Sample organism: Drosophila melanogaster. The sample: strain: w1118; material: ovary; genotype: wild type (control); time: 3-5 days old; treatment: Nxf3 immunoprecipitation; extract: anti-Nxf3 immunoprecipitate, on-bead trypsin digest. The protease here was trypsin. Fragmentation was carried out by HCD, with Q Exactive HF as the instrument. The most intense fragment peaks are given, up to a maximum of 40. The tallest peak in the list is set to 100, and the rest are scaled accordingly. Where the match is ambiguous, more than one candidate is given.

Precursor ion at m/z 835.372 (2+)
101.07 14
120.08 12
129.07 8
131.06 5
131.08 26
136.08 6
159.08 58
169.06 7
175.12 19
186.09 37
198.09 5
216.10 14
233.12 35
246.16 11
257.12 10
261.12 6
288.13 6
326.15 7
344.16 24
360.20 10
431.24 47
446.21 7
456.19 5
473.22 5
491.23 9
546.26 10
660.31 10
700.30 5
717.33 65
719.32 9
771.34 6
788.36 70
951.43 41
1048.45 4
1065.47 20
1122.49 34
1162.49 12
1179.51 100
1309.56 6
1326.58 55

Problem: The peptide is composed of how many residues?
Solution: Residue count: 17.

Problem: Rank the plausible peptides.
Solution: SAGQFGGNYAGNDANAR - 0.99

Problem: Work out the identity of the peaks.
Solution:
| m/z | ion |
|---|---|
| 1179.51 | y12 |
| 788.36 | y8 |
| 717.33 | y7 |
| 159.08 | b2 |
| 1326.58 | y13 |
| 431.24 | y4 |
| 951.43 | y9 |
| 186.09 | internal GQ |
| 1122.49 | y11 |
| 131.08 | a2 |
| 344.16 | b4 |
| 1065.47 | y10 |
| 175.12 | y1 |
| 101.07 | imm. Q |
| 216.10 | b3 |
| 120.08 | imm. F |
| 1162.49 | y12-17 |
| 246.16 | y2 |
| 257.12 | internal AGQ |
| 360.20 | y3 |
| 660.31 | y6 |
| 546.26 | y5 |
| 491.23 | b5 |
| 129.07 | internal AG |
| 326.15 | b4-18 |
| 136.08 | imm. Y |
| 1309.56 | y13-17 |
| 771.34 | y8-17 |
| 700.30 | y7-17 |
| 198.09 | b3-18 |
| 473.22 | b5-18 |
| 1048.45 | y10-17 |

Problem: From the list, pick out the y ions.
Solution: y1, y2, y3, y4, y5, y6, y7, y8, y9, y10, y11, y12 and y13.

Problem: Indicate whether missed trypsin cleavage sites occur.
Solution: Zero missed sites.

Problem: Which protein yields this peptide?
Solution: Vitellogenin receptor Yl (yl, P98163), residues 1965 to 1981.

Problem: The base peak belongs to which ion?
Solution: m/z: 1179.51 | Ion: y12 | Description: the last 12 residues (GGNYAGNDANAR), charge 1+